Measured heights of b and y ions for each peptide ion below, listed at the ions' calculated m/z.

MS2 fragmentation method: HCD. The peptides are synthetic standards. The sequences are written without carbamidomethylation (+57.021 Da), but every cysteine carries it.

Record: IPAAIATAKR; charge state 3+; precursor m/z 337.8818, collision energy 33
801.4941, int 33 "y8"
730.4570, int 38 "y7"
659.4199, int 32 "y6"
546.3358, int 100 "y5"
475.2987, int 46 "y4"
449.7771, int 2 "y9^2+"
401.2507, int 10 "y8^2+"
374.2510, int 26 "y3"
365.7321, int 8 "y7^2+"
353.2183, int 14 "b4"
330.2136, int 11 "y6^2+"
303.2139, int 12 "y2"
282.1812, int 1 "b3"
273.6715, int 7 "y5^2+"
238.1530, int 7 "y4^2+"
211.1441, int 5 "b2"
187.6292, int 2 "y3^2+"
175.1190, int 40 "y1"

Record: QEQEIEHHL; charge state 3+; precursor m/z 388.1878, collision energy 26
777.3890, int 19 "y6"
757.3363, int 8 "b6"
648.3464, int 30 "y5"
535.2623, int 100 "y4"
515.2096, int 18 "b4"
453.2274, int 7 "y7^2+"
406.2197, int 54 "y3"
389.1981, int 24 "y6^2+"
386.1670, int 18 "b3"
324.6768, int 28 "y5^2+"
269.1608, int 93 "y2"
258.1085, int 33 "b2"
203.6135, int 6 "y3^2+"
132.1019, int 25 "y1"

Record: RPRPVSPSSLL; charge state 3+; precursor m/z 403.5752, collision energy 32
964.5323, int 4 "b9"
877.5002, int 3 "b8"
606.3834, int 1 "b5"
539.3118, int 15 "b10^2+"
516.3028, int 5 "y5"
482.7698, int 100 "b9^2+"
439.2538, int 25 "b8^2+"
410.2623, int 2 "b3"
395.7378, int 1 "b7^2+"
347.2114, int 11 "b6^2+"
303.6954, int 1 "b5^2+"
254.1611, int 1 "b2"
245.1860, int 4 "y2"
132.1019, int 44 "y1"

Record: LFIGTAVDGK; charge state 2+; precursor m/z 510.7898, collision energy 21
907.4883, int 11 "y9"
874.4669, int 1 "b9"
817.4454, int 1 "b8"
760.4199, int 100 "y8"
702.4185, int 1 "b7"
647.3359, int 59 "y7"
603.3501, int 1 "b6"
590.3144, int 7 "y6"
532.3130, int 1 "b5"
489.2667, int 4 "y5"
454.2478, int 6 "y9^2+"
431.2653, int 2 "b4"
418.2296, int 2 "y4"
380.7136, int 11 "y8^2+"
374.2438, int 12 "b3"
319.1612, int 3 "y3"
261.1598, int 84 "b2"
204.1343, int 4 "y2"
147.1128, int 1 "y1"

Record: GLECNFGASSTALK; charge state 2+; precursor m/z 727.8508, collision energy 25
1308.5889, int 2 "b13"
1284.5889, int 10 "y12"
1195.5048, int 1 "b12"
1155.5463, int 32 "y11"
1023.4200, int 1 "b10"
995.5156, int 32 "y10"
936.3880, int 2 "b9"
881.4727, int 43 "y9"
849.3560, int 4 "b8"
778.3188, int 2 "b7"
734.4043, int 100 "y8"
721.2974, int 13 "b6"
699.3401, int 2 "y13^2+"
677.3828, int 16 "y7"
642.7981, int 16 "y12^2+"
606.3457, int 30 "y6"
578.2768, int 20 "y11^2+"
574.2290, int 4 "b5"
519.3137, int 10 "y5"
498.2614, int 1 "y10^2+"
460.1860, int 7 "b4"
441.2400, int 1 "y9^2+"
432.2816, int 5 "y4"
331.2340, int 8 "y3"
300.1554, int 13 "b3"
260.1969, int 9 "y2"
171.1128, int 26 "b2"
147.1128, int 13 "y1"

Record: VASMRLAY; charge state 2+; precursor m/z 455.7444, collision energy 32
811.4131, int 68 "y7"
740.3760, int 100 "y6"
729.4076, int 5 "b7"
658.3705, int 2 "b6"
653.3439, int 11 "y5"
545.2864, int 4 "b5"
522.3035, int 5 "y4"
366.2024, int 1 "y3"
258.1448, int 1 "b3"
253.1183, int 2 "y2"
182.0812, int 15 "y1"
171.1128, int 20 "b2"

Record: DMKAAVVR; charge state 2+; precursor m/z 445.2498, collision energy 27
774.4655, int 1 "y7"
715.3807, int 1 "b7"
643.4250, int 32 "y6"
616.3123, int 2 "b6"
517.2439, int 2 "b5"
515.3300, int 100 "y5"
446.2068, int 11 "b4"
444.2929, int 35 "y4"
387.7364, int 41 "y7^2+"
375.1697, int 3 "b3"
373.2558, int 7 "y3"
322.2161, int 47 "y6^2+"
274.1874, int 3 "y2"
247.0747, int 4 "b2"
175.1190, int 8 "y1"

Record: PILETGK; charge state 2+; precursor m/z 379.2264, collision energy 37
660.3926, int 17 "y6"
547.3086, int 40 "y5"
453.2708, int 3 "b4"
434.2245, int 23 "y4"
324.2282, int 7 "b3"
305.1819, int 100 "y3"
211.1441, int 30 "b2"
204.1343, int 60 "y2"
147.1128, int 36 "y1"

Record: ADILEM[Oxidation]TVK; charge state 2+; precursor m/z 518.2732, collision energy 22
964.5020, int 5 "y8"
889.4335, int 2 "b8"
849.4750, int 27 "y7"
790.3651, int 1 "b7"
736.3909, int 100 "y6"
689.3174, int 1 "b6"
623.3069, int 80 "y5"
542.2820, int 4 "b5"
494.2643, int 13 "y4"
482.7546, int 5 "y8^2+"
425.2411, int 61 "y7^2+"
413.2395, int 12 "b4"
368.6991, int 3 "y6^2+"
347.2289, int 4 "y3"
300.1554, int 50 "b3"
246.1812, int 3 "y2"
187.0713, int 21 "b2"
147.1128, int 10 "y1"

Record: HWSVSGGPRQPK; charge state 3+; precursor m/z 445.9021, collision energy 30
1012.5534, int 21 "y10"
925.5214, int 19 "y9"
826.4530, int 76 "y8"
739.4210, int 34 "y7"
711.3209, int 2 "b7"
682.3995, int 11 "y6"
625.3780, int 15 "y5"
599.8200, int 96 "y11^2+"
595.2967, int 3 "b11^2+"
546.7703, int 44 "b10^2+"
510.2459, int 13 "b4"
506.7803, int 100 "y10^2+"
482.7410, int 21 "b9^2+"
463.2643, int 24 "y9^2+"
413.7301, int 37 "y8^2+"
411.1775, int 15 "b3"
370.2141, int 8 "y7^2+"
356.1641, int 1 "b7^2+"
341.7034, int 9 "y6^2+"
324.1455, int 69 "b2"
313.1927, int 6 "y5^2+"
244.1656, int 28 "y2"
147.1128, int 15 "y1"

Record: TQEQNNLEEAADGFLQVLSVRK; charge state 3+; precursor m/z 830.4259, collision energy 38
1532.8431, int 28 "y14"
1403.8005, int 29 "y13"
1332.7634, int 31 "y12"
1261.7263, int 40 "y11"
1146.6993, int 71 "y10"
942.6095, int 47 "y8"
829.5254, int 84 "y7"
715.3005, int 16 "b6"
701.4669, int 75 "y6"
602.3984, int 95 "y5"
489.3144, int 68 "y4"
402.2823, int 14 "y3"
359.1561, int 32 "b3"
303.2139, int 18 "y2"
230.1135, int 100 "b2"
147.1128, int 37 "y1"

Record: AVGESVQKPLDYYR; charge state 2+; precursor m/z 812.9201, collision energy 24
1454.7274, int 6 "y12"
1450.7213, int 4 "b13"
1287.6580, int 2 "b12"
1268.6633, int 11 "y10"
1181.6313, int 8 "y9"
1124.5946, int 21 "b11"
1082.5629, int 33 "y8"
1009.5677, int 3 "b10"
954.5043, int 30 "y7"
896.4836, int 2 "b9"
826.4094, int 100 "y6"
799.4308, int 17 "b8"
777.4016, int 8 "y13^2+"
729.3566, int 3 "y5"
727.8674, int 60 "y12^2+"
699.3566, int 7 "y11^2+"
671.3359, int 14 "b7"
634.8353, int 31 "y10^2+"
616.2725, int 4 "y4"
591.3193, int 4 "y9^2+"
543.2773, int 10 "b6"
501.2456, int 39 "y3"
444.2089, int 8 "b5"
357.1768, int 7 "b4"
338.1823, int 5 "y2"
228.1343, int 5 "b3"
175.1190, int 9 "y1"
171.1128, int 6 "b2"

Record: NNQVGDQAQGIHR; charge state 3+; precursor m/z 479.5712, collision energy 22
981.4861, int 1 "y9"
756.3271, int 1 "b7"
681.3791, int 4 "y6"
661.8316, int 10 "y12^2+"
628.2686, int 1 "b6"
610.3420, int 8 "y5"
604.8102, int 49 "y11^2+"
540.7809, int 75 "y10^2+"
491.2467, int 100 "y9^2+"
482.2834, int 13 "y4"
462.7359, int 5 "y8^2+"
456.2201, int 9 "b4"
425.2619, int 1 "y3"
405.2225, int 7 "y7^2+"
357.1517, int 16 "b3"
341.1932, int 1 "y6^2+"
312.1779, int 3 "y2"
305.6746, int 1 "y5^2+"
241.6453, int 1 "y4^2+"
229.0931, int 20 "b2"
175.1190, int 4 "y1"